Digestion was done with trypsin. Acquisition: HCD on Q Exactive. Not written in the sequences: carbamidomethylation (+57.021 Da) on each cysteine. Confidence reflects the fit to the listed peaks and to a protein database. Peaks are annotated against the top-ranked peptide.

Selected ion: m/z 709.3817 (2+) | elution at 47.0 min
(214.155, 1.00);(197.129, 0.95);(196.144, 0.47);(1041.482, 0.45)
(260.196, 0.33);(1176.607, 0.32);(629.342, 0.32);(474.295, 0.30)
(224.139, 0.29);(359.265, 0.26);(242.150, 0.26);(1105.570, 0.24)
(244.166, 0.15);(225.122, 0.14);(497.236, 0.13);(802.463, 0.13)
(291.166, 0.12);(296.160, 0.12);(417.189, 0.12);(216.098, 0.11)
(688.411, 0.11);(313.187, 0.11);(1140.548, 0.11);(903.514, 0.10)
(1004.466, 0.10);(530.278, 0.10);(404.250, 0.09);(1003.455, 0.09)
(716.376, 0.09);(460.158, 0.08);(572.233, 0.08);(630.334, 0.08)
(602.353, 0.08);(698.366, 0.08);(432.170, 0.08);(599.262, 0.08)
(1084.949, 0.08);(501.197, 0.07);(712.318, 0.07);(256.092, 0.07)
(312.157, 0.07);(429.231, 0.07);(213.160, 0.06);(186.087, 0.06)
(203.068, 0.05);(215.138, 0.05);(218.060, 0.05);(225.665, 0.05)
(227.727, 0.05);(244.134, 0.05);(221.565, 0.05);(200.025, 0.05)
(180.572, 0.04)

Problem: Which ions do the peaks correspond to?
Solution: 214.16 -> a2, 197.13 -> int. TL-H2O, 1041.48 -> b10-H2O, 260.20 -> y2, 1176.61 -> y11, 474.30 -> y4, 224.14 -> b2-H2O, 359.27 -> y3, 242.15 -> b2, 1105.57 -> y10, 225.12 -> b2-NH3, 497.24 -> b5-H2O, 802.46 -> y7, 296.16 -> b3-NH3, 216.10 -> int. TN, 313.19 -> b3, 1140.55 -> b11-H2O, 903.51 -> y8, 432.17 -> int. DTNT, 599.26 -> b6-NH3, 712.32 -> b7-H2O, 429.23 -> int. TLDV, 213.16 -> int. VL, 215.14 -> int. TL

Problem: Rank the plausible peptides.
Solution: QLASDTNTLDVLK
Conf.: very strong, 99%